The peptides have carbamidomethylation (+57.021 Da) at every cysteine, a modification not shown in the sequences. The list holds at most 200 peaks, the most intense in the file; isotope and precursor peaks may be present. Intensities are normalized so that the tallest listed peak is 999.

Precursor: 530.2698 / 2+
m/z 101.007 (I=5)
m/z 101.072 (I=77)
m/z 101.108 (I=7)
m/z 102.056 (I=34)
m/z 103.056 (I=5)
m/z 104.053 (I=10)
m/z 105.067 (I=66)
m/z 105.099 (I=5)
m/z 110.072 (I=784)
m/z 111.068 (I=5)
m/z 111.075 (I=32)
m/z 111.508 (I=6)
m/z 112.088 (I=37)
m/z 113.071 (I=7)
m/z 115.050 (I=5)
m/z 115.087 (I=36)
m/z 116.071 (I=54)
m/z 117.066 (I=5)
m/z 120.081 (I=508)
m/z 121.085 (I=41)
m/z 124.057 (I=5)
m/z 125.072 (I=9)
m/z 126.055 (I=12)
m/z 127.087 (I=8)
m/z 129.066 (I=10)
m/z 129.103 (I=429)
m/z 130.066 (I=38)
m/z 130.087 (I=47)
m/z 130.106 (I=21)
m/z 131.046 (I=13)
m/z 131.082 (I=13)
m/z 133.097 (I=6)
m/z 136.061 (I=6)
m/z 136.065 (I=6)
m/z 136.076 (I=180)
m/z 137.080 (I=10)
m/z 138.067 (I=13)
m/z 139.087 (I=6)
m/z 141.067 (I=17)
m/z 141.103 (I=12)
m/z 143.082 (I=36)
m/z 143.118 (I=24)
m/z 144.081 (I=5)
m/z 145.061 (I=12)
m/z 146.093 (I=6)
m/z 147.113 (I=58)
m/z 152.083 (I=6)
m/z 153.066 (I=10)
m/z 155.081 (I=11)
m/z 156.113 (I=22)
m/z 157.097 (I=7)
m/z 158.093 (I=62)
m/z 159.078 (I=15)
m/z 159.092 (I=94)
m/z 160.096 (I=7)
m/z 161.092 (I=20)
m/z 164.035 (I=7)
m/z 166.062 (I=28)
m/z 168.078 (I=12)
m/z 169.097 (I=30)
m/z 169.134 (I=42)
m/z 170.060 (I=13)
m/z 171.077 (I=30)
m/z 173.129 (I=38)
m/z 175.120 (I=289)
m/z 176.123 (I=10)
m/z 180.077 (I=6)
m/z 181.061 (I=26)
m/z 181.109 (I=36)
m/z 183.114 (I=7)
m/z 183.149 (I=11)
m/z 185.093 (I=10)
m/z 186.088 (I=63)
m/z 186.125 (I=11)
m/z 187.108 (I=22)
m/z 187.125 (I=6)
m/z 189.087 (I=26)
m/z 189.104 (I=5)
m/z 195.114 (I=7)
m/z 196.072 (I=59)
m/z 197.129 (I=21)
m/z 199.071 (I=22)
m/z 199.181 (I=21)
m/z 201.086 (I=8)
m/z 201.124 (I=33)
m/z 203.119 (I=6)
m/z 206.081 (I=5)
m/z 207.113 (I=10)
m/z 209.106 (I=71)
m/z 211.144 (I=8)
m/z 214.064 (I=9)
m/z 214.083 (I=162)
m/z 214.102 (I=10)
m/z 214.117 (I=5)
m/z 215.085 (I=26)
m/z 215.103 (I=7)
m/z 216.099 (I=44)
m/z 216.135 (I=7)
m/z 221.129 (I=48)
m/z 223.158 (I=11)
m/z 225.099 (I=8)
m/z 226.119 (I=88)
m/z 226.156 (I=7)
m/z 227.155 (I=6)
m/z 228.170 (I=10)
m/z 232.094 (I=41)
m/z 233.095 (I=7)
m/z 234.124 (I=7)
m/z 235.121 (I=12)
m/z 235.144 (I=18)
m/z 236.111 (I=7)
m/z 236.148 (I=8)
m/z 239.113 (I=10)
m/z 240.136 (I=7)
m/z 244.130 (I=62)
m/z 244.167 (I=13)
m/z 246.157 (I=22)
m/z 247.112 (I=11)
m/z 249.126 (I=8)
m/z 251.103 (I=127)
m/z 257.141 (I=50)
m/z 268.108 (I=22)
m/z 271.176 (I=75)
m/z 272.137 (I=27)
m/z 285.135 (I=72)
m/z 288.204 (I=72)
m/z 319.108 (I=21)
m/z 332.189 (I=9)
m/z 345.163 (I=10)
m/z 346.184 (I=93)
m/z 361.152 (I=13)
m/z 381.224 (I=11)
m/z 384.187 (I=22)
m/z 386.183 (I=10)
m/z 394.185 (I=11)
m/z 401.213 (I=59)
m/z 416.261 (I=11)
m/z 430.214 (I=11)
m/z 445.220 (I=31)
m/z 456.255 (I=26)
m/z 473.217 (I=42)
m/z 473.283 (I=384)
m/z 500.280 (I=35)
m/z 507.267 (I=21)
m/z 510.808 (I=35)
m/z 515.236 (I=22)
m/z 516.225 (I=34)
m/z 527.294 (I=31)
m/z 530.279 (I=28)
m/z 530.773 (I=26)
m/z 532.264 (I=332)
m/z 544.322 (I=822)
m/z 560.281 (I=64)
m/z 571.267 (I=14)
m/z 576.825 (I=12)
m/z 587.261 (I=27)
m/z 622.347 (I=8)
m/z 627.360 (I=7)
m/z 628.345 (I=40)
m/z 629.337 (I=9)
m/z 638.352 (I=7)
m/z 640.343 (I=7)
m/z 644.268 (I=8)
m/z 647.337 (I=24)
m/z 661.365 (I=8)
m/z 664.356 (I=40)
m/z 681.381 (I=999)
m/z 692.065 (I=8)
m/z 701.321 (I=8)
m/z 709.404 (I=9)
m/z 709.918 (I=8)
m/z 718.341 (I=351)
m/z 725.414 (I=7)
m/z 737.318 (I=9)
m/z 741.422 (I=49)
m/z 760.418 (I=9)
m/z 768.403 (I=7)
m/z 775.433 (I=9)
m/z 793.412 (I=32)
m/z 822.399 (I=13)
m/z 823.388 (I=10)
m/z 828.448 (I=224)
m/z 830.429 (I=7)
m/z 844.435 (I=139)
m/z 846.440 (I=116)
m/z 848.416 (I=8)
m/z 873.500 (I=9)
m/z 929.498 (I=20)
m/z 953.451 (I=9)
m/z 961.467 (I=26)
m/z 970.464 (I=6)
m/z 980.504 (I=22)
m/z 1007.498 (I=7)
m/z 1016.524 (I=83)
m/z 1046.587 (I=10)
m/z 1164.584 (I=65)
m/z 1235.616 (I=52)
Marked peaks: 175.12 = y(1)+ +R, 288.20 = y(2)+ +L, 416.26 = y(3)+ +Q, 473.28 = y(4)+ +G, 544.32 = y(5)+ +A, 681.38 = y(6)+ +H, 828.45 = y(7)+ +F, 929.50 = y(8)+ +T, 131.05 = b(1)+ +(carb)-S, 232.09 = b(2)+ +T, 516.23 = b(4)+ +FH, 587.26 = b(5)+ +A, 158.09 = y(1)-NH3+, 271.18 = y(2)-NH3+, 456.26 = y(4)-NH3+, 527.29 = y(5)-NH3+, 664.36 = y(6)-NH3+, 214.08 = b(2)-H2O+, 361.15 = b(3)-H2O+, 129.07 = internal AG, 181.11 = internal HA-CO, 186.09 = internal GQ, 209.11 = internal HA, 221.13 = internal TF-CO, 249.13 = internal TF, 257.14 = internal FH-CO, 285.14 = internal FH, 386.18 = internal TFH, 394.19 = internal HAGQ, 101.07 = imm. Q, 110.07 = imm. H, 112.09 = imm. R-NH3, 120.08 = imm. F, 111.08 = imm. H iso1, 121.09 = imm. F iso1, 176.12 = y(1)+ iso1, 215.09 = b(2)-H2O+ iso1
Match: (carb)-STFHAGQLR
Estimated probability: 0.90
Close rivals: -
Formula: C45H70N16O14
Precursor error: -0.7 ppm
Explained intensity: 53%
Bonds covered: 8 of 8
Protein: Serine/threonine-protein kinase MARK2 (MARK2, Q7KZI7)
Location: 595-603
Precursor neutral mass: 1058.525 Da
Order not shown by the fragments: none

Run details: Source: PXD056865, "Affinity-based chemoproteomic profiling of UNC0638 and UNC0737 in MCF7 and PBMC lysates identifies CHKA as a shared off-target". The sample was obtained from Homo sapiens. Sample details: strain: MCF7; material: whole cell lysate; extract: affinity pull-down on immobilised UNC0965 (biotinylated UNC0638). The protease here was trypsin. The instrument used was Q Exactive. Multiply charged fragments may be listed at their singly charged m/z, since the data were charge-deconvoluted.